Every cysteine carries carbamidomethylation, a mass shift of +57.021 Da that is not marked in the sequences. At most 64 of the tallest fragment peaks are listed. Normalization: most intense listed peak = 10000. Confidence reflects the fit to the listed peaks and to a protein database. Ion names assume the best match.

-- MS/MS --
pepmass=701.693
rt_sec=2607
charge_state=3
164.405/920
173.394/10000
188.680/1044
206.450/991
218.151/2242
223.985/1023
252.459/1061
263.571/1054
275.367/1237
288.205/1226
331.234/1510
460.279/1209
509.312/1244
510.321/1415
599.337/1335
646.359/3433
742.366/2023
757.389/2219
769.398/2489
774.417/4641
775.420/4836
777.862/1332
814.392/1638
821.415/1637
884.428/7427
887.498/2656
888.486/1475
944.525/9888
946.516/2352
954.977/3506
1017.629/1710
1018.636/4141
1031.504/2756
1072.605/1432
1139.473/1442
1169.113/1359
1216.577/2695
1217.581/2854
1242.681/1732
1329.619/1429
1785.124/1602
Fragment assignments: {"y2+": 218.151, "y3+": 331.234, "y4+": 460.279, "y5+": 646.359, "y6+": 774.417, "y7+": 887.498, "y8+": 944.525, "b8+": 769.398, "b9+": 884.428, "b10+": 1031.504, "b12+": 1216.577, "y6-NH3+": 757.389, "b12+ iso1": 1217.581}
Ranking:
1. AAFGHTIADFQGIQWEIAK (secure, 99%)
Monoisotopic mass: 2102.0585 Da; Cleavages seen: 10 of 18; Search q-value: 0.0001; From protein: Acyl-CoA dehydrogenase (mmgC3, A0A0D8FUZ2); Protein positions: 272-290; Taxon: Ferrimicrobium acidiphilum

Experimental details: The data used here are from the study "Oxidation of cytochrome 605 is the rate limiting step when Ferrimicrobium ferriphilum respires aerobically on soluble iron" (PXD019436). The sample derives from Ferrimicrobium acidiphilum DSM 19497. Recorded for this sample: run type: fraction series; strain: DSM 19497; material: cells; fraction: basic reverse phase fraction 02. The peptides result from digestion with trypsin. The instrument in this experiment was Orbitrap Fusion; ions were fragmented by HCD.